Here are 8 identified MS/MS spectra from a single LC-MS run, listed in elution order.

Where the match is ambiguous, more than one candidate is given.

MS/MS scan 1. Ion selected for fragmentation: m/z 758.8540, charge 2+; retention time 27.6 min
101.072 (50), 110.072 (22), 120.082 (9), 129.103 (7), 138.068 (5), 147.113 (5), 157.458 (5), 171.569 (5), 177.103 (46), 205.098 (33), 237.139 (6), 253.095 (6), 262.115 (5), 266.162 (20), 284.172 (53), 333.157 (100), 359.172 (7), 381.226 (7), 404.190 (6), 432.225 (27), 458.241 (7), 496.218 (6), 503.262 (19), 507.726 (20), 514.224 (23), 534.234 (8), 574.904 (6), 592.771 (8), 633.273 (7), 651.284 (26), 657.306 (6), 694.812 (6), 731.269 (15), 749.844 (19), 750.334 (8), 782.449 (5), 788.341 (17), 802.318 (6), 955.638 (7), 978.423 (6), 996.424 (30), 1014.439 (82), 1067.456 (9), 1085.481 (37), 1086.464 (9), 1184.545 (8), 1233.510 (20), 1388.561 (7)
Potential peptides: {"GFQVAPEHHN[Deamidated]DHK": "99%"}
Modified residues: deamidation on N10
Error: +5.2 ppm
Peak identities: immonium Q at 101.072; immonium H at 110.072; immonium F at 120.082; y1-H2O at 129.103; y1 at 147.113; a2 at 177.103; b2 at 205.098; int HN[Deamidated] at 253.095; y2-H2O at 266.162; y2 at 284.172; b3 at 333.157; b4 at 432.225; y4-H2O at 496.218; b5 at 503.262; y8++ at 507.726; y4 at 514.224; y9-H2O++ at 534.234; y10++ at 592.771; y5-H2O at 633.273; y5 at 651.284; p-H2O++ at 749.844; p-NH3++ at 750.334; y6 at 788.341; y8-H2O at 996.424; y8 at 1014.439; y9-H2O at 1067.456; y9 at 1085.481; y10 at 1184.545; b11 at 1233.510

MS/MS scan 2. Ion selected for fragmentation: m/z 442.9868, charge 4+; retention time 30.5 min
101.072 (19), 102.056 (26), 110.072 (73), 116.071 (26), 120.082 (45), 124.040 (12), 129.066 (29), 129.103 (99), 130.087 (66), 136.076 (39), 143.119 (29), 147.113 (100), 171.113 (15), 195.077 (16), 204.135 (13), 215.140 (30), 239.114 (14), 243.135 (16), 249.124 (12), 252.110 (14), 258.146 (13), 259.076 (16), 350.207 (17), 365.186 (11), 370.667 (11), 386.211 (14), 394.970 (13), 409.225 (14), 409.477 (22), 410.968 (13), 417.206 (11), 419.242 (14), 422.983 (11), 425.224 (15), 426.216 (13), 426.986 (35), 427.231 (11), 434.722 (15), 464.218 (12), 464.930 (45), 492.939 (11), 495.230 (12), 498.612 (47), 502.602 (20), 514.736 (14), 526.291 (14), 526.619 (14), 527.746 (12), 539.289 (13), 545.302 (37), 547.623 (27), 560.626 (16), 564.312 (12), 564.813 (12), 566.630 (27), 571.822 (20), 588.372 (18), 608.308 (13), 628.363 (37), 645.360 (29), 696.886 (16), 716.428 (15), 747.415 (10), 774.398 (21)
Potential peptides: {"AGM[Oxidation]THIVREVDRPGSK": "90%"}
Modified residues: oxidation on M3
Error: +7.4 ppm
Peak identities: a2 at 101.072; immonium E at 102.056; immonium H at 110.072; b2 at 129.066; y1-H2O at 129.103; y1-NH3 at 130.087; y1 at 147.113; y14++++ at 410.968; y11+++ at 419.242; y15++++ at 425.224; p-CH4SO++++ at 426.986; y12+++ at 464.930; y13+++ at 498.612; y14+++ at 547.623; y15+++ at 566.630; y10++ at 571.822; y11++ at 628.363; y12++ at 696.886; y13++ at 747.415

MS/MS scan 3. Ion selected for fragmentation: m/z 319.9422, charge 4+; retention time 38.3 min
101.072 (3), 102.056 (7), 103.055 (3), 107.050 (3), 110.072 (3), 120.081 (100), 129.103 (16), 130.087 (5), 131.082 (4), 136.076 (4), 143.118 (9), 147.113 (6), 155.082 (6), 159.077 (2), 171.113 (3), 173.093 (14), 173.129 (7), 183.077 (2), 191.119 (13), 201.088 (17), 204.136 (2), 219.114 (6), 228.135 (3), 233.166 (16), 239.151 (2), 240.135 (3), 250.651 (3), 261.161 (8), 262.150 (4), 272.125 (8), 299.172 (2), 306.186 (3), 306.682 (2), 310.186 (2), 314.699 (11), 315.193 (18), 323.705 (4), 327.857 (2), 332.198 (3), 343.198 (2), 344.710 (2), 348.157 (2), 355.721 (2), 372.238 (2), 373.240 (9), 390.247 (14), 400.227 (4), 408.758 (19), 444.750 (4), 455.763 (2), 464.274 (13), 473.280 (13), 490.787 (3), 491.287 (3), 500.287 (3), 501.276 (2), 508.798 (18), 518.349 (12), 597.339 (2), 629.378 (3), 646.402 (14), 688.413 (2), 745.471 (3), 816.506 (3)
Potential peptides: {"LFAEAVQKSRK": "99%"}
Modified residues: none
Error: +7.6 ppm
Peak identities: immonium Q at 101.072; immonium E at 102.056; immonium F at 120.081; y1-H2O at 129.103; y1-NH3 at 130.087; int AV-CO at 143.118; y1 at 147.113; int AV at 171.113; int AE-CO at 173.093; int AE-H2O at 183.077; int FA-CO at 191.119; int AE at 201.088; int FA at 219.114; int VQ at 228.135; a2 at 233.166; b2 at 261.161; int AEA at 272.125; int AVQ at 299.172; y5-H2O++ at 314.699; y5-NH3++ at 315.193; y5++ at 323.705; b3 at 332.198; int FAE at 348.157; y3-H2O at 372.238; y6++ at 373.240; y3 at 390.247; y7++ at 408.758; y8-H2O++ at 464.274; y8++ at 473.280; y9-NH3++ at 500.287; y9++ at 508.798; y5-NH3 at 629.378; y5 at 646.402; y6 at 745.471; y7 at 816.506

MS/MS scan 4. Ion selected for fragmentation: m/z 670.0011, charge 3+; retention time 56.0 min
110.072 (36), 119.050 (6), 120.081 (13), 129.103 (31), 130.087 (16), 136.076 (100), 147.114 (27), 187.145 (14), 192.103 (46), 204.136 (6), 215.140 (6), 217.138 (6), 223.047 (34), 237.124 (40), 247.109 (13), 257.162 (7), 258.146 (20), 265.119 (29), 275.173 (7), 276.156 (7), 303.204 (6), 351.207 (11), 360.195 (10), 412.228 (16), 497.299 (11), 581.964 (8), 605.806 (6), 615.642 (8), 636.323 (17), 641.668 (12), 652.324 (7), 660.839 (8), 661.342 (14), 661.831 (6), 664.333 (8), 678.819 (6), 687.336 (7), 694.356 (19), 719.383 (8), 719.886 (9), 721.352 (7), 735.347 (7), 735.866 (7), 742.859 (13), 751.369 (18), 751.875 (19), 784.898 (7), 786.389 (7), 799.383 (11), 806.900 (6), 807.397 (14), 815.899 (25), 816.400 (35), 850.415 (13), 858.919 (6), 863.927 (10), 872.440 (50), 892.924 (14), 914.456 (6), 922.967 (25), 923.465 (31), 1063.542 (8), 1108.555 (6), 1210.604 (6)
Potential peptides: {"YTIENPRHFVDSHHQK": "99%"}
Modified residues: none
Error: +5.2 ppm
Peak identities: immonium H at 110.072; immonium F at 120.081; y1-H2O at 129.103; y1-NH3 at 130.087; immonium Y at 136.076; y1 at 147.114; int TI-CO at 187.145; int TI at 215.140; a2 at 237.124; b2-H2O at 247.109; y2-H2O at 257.162; y2-NH3 at 258.146; b2 at 265.119; y2 at 275.173; b3-H2O at 360.195; y3 at 412.228; y14+++ at 581.964; y15+++ at 615.642; y5 at 636.323; p-NH3+++ at 664.333; y11++ at 694.356; b12-H2O++ at 721.352; y12-NH3++ at 742.859; y12++ at 751.369; y12++ iso1 at 751.875; y13-H2O++ at 806.900; y13++ at 815.899; y13++ iso1 at 816.400; y7 at 850.415; y14-NH3++ at 863.927; y14++ at 872.440; y15-NH3++ at 914.456; y15++ at 922.967; y15++ iso1 at 923.465

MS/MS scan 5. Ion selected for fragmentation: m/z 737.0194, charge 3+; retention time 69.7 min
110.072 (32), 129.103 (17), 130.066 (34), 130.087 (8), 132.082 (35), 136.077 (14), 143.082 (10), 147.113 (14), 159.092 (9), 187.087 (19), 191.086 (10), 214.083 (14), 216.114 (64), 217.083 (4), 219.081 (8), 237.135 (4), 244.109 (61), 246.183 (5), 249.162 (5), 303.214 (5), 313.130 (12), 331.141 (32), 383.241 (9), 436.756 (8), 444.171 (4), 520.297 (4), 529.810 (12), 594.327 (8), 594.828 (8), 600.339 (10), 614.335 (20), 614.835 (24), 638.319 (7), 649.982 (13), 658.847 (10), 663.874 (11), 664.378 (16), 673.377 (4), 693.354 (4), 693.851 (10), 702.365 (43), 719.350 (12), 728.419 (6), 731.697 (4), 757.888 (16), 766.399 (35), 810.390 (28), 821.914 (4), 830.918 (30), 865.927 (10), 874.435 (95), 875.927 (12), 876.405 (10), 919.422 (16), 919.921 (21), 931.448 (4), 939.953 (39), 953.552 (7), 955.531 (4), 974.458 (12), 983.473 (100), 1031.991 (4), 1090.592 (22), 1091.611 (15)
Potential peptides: {"GWSMSEQSEESVGGRVAERK": "99%"}
Modified residues: none
Error: +6.1 ppm
Peak identities: y1-H2O at 129.103; y1-NH3 at 130.087; y1 at 147.113; immonium W at 159.092; int SM-CO at 191.086; a2 at 216.114; int SE at 217.083; int SM at 219.081; b2 at 244.109; y2 at 303.214; b3-H2O at 313.130; b3 at 331.141; y8++ at 436.756; b4-H2O at 444.171; y10++ at 529.810; y11++ at 594.327; y11++ iso1 at 594.828; y12++ at 658.847; y13-H2O++ at 693.354; y13-NH3++ at 693.851; y13++ at 702.365; y14-NH3++ at 757.888; y14++ at 766.399; y15-H2O++ at 821.914; y15++ at 830.918; y16-NH3++ at 865.927; y16++ at 874.435; y17-NH3++ at 931.448; y17++ at 939.953; y9-H2O at 953.552; y18-H2O++ at 974.458; y18++ at 983.473

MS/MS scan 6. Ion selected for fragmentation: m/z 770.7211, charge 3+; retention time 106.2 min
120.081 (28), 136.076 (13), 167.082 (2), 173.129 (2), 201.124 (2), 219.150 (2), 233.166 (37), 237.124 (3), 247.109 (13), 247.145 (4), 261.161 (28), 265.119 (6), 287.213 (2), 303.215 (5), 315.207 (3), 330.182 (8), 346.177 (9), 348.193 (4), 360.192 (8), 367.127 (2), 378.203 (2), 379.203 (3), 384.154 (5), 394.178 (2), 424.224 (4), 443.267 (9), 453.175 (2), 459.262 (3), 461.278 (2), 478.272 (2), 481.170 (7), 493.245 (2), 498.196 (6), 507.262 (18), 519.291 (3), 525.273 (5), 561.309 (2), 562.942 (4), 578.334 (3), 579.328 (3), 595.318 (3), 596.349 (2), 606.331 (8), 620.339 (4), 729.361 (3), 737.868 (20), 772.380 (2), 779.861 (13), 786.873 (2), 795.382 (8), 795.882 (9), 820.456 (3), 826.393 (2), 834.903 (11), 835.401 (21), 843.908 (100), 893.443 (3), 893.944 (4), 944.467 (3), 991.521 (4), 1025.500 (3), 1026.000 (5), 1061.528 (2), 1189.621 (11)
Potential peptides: {"FLYTVPN[Deamidated]GNNPTGNSLTSERK": "95%"}
Modified residues: deamidation on N7
Error: +5.5 ppm
Peak identities: immonium F at 120.081; immonium Y at 136.076; int TV-CO at 173.129; int TV at 201.124; a2 at 233.166; int YT-CO at 237.124; int YT-H2O at 247.109; b2 at 261.161; int YT at 265.119; y2 at 303.215; int LYT-H2O at 360.192; int LYT at 378.203; int PN[Deamidated]GN at 384.154; b3 at 424.224; int PN[Deamidated]GNN at 498.196; b4-H2O at 507.262; y4 at 519.291; b4 at 525.273; y11++ at 595.318; b5-H2O at 606.331; y5 at 620.339; y14-NH3++ at 729.361; y14++ at 737.868; y15-NH3++ at 786.873; y15++ at 795.382; y15++ iso1 at 795.882; y7 at 820.456; y16-H2O++ at 834.903; y16-NH3++ at 835.401; y16++ at 843.908; b8 at 893.443; y9 at 991.521; y19++ at 1025.500; y19++ iso1 at 1026.000; y11 at 1189.621

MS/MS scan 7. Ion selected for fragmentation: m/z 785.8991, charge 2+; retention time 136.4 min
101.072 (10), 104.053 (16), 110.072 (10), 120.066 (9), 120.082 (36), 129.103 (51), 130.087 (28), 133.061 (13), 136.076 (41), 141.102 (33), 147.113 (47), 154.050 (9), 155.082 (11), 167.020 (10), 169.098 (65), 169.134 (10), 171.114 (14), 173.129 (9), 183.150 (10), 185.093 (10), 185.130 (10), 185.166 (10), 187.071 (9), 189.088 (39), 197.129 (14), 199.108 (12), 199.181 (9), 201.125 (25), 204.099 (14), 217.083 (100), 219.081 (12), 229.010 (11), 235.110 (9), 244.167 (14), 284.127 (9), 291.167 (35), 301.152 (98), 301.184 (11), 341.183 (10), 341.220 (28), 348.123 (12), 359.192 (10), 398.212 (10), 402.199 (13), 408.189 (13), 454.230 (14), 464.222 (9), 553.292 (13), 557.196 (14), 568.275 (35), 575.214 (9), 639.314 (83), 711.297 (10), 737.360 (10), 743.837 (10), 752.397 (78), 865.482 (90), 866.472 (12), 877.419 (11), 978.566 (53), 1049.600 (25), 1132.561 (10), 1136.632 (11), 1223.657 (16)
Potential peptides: {"SEMSSALLLANYGSK": "99%"}
Modified residues: none
Error: +8.1 ppm
Peak identities: immonium M at 104.053; y1-H2O at 129.103; y1-NH3 at 130.087; immonium Y at 136.076; y1 at 147.113; int AL at 185.130; a2 at 189.088; b2 at 217.083; int MS at 219.081; y3 at 291.167; b3 at 348.123; int SSAL at 359.192; y4 at 454.230; y5 at 568.275; b6-H2O at 575.214; y6 at 639.314; y7 at 752.397; y8 at 865.482; y9 at 978.566; y10 at 1049.600; y11 at 1136.632; y12 at 1223.657

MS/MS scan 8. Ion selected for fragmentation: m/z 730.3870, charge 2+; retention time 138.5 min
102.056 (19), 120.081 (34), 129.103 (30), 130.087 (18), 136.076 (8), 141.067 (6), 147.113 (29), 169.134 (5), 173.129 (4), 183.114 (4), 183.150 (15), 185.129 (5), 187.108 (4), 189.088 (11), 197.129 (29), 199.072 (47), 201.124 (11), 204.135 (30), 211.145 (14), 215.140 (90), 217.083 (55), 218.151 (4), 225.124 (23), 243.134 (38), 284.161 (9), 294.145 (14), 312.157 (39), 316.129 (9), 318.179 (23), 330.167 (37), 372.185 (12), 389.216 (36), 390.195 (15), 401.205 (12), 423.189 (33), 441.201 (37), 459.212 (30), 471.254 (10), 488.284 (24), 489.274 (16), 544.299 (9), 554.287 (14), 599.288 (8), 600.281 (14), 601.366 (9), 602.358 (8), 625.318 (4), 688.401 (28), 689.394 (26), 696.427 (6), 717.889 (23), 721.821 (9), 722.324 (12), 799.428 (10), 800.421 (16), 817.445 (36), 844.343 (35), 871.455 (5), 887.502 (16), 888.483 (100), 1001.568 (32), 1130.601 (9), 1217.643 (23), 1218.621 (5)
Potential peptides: {"ELSEIAQ[Deamidated]SIVANGK": "98%"}
Modified residues: deamidation on Q7
Error: +2.0 ppm
Peak identities: a1 at 102.056; y1-H2O at 129.103; y1-NH3 at 130.087; y1 at 147.113; int LS-CO at 173.129; int LS-H2O at 183.114; int IA at 185.129; y2-NH3 at 187.108; int SE-CO at 189.088; int SE-H2O at 199.072; int LS at 201.124; y2 at 204.135; a2 at 215.140; int SE at 217.083; b2-H2O at 225.124; b2 at 243.134; b3-H2O at 312.157; y3 at 318.179; b3 at 330.167; y4-NH3 at 372.185; y4 at 389.216; int SEIA at 401.205; b4-H2O at 441.201; b4 at 459.212; y5-NH3 at 471.254; y5 at 488.284; b5-H2O at 554.287; y6 at 601.366; b6-H2O at 625.318; y7 at 688.401; y8-H2O at 799.428; y8-NH3 at 800.421; y8 at 817.445; y9-NH3 at 871.455; y9 at 888.483; y10 at 1001.568; y11 at 1130.601; y12 at 1217.643

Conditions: The sample was obtained from Homo sapiens. The sample: method: Q Exactive, LC-MS/MS. Enzyme: trypsin. Fragmented by HCD.